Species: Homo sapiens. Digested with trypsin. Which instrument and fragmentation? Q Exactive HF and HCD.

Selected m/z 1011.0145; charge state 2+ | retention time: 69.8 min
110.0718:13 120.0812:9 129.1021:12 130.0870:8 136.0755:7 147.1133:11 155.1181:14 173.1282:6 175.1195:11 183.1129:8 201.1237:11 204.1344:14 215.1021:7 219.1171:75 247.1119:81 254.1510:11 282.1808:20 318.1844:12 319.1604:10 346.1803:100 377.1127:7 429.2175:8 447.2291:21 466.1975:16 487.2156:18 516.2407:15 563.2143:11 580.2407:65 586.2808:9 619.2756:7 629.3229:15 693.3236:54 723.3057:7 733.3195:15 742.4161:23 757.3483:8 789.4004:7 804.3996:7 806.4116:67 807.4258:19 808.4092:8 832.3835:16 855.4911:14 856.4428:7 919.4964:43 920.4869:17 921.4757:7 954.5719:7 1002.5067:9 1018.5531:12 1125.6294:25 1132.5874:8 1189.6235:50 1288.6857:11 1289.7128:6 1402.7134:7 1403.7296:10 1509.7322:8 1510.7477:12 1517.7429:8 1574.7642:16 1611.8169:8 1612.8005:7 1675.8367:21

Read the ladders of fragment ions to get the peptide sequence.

Neutral precursor mass: 2020.014 Da, from m/z 1011.0145 at charge 2+.

y series, read from the C-terminus, starting from water plus a proton (19.018):
y1 147.1133: +128.0955 = K
y2 204.1344: +57.0211 = G
y3 319.1604: +115.0260 = D
y4 466.1975: +147.0371 = M(+15.99)
y5 580.2407: +114.0432 = N
y6 693.3236: +113.0829 = L/I
y7 806.4116: +113.0880 = L/I
y8 919.4964: +113.0848 = L/I
y9 1018.5531: +99.0567 = V
y10 1132.5874: +114.0343 = N
y11 1189.6235: +57.0361 = G
y12 1288.6857: +99.0622 = V
y13 1402.7134: +114.0277 = N
y14 1517.7429: +115.0295 = D
y15 1574.7642: +57.0213 = G
Last y -> MH+ (whole peptide): 446.26 = a gap, left open

b ladder, starting at 1.007 for a proton, read from the N-terminus:
b2 247.1119: +246.1046 = a gap that could be M(+15.99) + V
b3 346.1803: +99.0684 = V
b4 447.2291: +101.0488 = T
b6 619.2756: +172.0465 = a gap that could be D + G
b7 733.3195: +114.0439 = N
b8 832.3835: +99.0640 = V

What the steps support is {246.1046}VTGDNVGNVLLLNM[+15.9949]DGK; they leave the rest open. L = Leu or Ile.

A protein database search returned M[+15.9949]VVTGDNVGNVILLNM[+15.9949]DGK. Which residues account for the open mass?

Gap 246.1046 -> M[+15.9949]V (246.104)
Calculated mass 2019.997 Da; observed 2020.014 Da.

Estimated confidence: 0.99
Annotation: 129.1021 y1-H2O | 130.0870 y1-NH3 | 147.1133 y1 | 173.1282 internal VT-CO | 183.1129 b2-CH4SO | 201.1237 internal VT | 204.1344 y2 | 219.1171 a2 | 247.1119 b2 | 282.1808 b3-CH4SO | 318.1844 a3 | 319.1604 y3 | 346.1803 b3 | 377.1127 internal NM[+15.9949]D | 429.2175 b4-H2O | 447.2291 b4 | 466.1975 y4 | 516.2407 y5-CH4SO | 563.2143 y5-NH3 | 580.2407 y5 | 619.2756 b6 | 629.3229 y6-CH4SO | 693.3236 y6 | 733.3195 b7 | 806.4116 y7 | 832.3835 b8 | 855.4911 y8-CH4SO | 919.4964 y8 | 1002.5067 precursor-NH3^2 | 1018.5531 y9 | 1125.6294 y11-CH4SO | 1132.5874 y10 | 1189.6235 y11 | 1288.6857 y12 | 1402.7134 y13 | 1517.7429 y14 | 1574.7642 y15 | 1675.8367 y16